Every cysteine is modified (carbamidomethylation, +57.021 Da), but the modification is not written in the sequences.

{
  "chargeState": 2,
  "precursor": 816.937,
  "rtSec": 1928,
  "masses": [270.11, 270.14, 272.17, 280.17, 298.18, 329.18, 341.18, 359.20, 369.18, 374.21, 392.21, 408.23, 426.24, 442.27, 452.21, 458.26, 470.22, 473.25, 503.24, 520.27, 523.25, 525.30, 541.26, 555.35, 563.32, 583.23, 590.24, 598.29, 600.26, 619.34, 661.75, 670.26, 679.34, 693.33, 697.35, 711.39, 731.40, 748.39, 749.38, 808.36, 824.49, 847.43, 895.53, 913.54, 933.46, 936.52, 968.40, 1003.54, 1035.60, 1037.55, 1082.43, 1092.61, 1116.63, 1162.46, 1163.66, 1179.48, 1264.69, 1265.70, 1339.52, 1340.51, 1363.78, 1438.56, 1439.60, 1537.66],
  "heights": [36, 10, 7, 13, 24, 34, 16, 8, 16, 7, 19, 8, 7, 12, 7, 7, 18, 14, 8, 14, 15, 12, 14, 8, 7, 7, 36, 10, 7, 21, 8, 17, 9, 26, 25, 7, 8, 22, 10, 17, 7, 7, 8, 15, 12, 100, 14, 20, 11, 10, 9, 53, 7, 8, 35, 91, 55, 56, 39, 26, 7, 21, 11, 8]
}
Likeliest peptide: GDPVTAGVPLYMLTAK
How sure: strong, 90%
PTMs: none; Intensity explained: 49%; Taxon: Myxococcus xanthus; Neutral mass: 1631.859 Da
Fragment ions:
* 270.11 = b3
* 280.17 = int PVT-H2O
* 298.18 = int PVT
* 329.18 = int VTAG
* 341.18 = a4
* 369.18 = b4
* 374.21 = int PLY
* 426.24 = int PVTAG
* 452.21 = b5-H2O
* 470.22 = b5
* 523.25 = b6-H2O
* 525.30 = int PVTAGV
* 541.26 = b6
* 563.32 = y5
* 598.29 = b7
* 679.34 = b8-H2O
* 697.35 = b8
* 936.52 = y8
* 1035.60 = y9
* 1092.61 = y10
* 1163.66 = y11
* 1264.69 = y12
* 1265.70 = y12 iso1
* 1363.78 = y13

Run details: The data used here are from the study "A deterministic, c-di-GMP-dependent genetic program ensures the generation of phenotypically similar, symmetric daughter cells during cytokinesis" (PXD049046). Sample species: Myxococcus xanthus. Sample details: material: cells; treatment: biotin 100 µM and cephalexin 35 µg/ml; time: 4 h; medium: 1% CTT liquid medium; extract: streptavidin enrichment of biotinylated proteins, on-bead tryptic digest. The protease here was trypsin. Recorded with HCD fragmentation (instrument: Orbitrap Exploris 480).